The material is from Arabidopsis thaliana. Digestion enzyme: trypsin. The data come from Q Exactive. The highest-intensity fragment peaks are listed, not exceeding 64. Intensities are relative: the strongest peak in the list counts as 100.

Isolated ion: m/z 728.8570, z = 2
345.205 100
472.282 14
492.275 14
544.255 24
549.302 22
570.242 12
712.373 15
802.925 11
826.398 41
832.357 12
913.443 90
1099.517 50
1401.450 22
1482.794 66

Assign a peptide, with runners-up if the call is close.
(pyro)-QFVWSNYGFPTK (strong, 90%)

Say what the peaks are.
492.275 → y4
549.302 → y5
712.373 → y6
826.398 → y7
913.443 → y8
1099.517 → y9
544.255 → b4